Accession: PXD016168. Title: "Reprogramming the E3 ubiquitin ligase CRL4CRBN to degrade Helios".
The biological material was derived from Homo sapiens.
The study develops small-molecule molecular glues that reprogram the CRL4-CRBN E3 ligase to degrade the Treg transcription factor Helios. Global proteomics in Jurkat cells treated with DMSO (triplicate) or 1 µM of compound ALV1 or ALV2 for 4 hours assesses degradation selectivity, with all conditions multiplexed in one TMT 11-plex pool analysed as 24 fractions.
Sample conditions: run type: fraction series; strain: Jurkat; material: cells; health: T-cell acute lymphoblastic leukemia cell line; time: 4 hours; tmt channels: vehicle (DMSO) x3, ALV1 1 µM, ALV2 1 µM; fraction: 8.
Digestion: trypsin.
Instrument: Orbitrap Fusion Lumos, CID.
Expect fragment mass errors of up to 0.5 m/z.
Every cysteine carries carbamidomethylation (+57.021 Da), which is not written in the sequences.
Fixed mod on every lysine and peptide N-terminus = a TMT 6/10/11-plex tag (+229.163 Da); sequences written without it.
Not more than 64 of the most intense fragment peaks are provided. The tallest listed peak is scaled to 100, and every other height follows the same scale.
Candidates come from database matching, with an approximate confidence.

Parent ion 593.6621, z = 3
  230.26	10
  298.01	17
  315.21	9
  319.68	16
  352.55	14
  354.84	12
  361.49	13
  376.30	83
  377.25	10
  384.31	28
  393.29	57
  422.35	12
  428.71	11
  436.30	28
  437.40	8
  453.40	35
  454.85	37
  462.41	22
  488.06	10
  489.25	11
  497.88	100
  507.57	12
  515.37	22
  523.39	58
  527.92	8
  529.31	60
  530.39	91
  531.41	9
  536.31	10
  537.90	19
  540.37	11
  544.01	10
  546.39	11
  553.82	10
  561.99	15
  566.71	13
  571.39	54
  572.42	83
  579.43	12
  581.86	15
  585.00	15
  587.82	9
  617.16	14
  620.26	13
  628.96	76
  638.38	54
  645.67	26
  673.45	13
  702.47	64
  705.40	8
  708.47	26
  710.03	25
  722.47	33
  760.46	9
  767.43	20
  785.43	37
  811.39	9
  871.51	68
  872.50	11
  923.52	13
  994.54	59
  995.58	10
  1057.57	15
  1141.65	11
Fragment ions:
| m/z | ion |
|---|---|
| 376.30 | y1 +K |
| 523.39 | y2 +M(ox) |
| 722.47 | y4 +QA |
| 454.85 | y5^2+ +W |
| 536.31 | y6^2+ +Y |
| 708.47 | b4 |
| 354.84 | b4^2+ |
| 871.51 | b5 +Y |
| 436.30 | b5^2+ |
| 1057.57 | b6 +W |
| 529.31 | b6^2+ |
| 628.96 | b8^2+ +QA |
| 702.47 | b9^2+ +M(ox) |
| 705.40 | y4-NH3 |
| 710.03 | y9-H2O^2+ |
| 462.41 | b2-H2O |
| 315.21 | a1 |
| 587.82 | precursor-H2O^3+ |
| 377.25 | y1 M+1 |
| 872.50 | b5 M+1 |
Peptide call: LHDLYWQAM(ox)K
Probability: 99%
Formula: C77[13C]8H129N17[15N]2O20S | Precursor mass error: +3.0 ppm | Explained intensity: 39% | Backbone bonds with an ion: 5 of 9 | Source protein: Myb-binding protein 1A (MYBBP1A, Q9BQG0) | Position in protein: 1131-1140 | Observed mass: 1777.964 Da | Residues whose order the peaks leave open: L1-L4, Q7-A8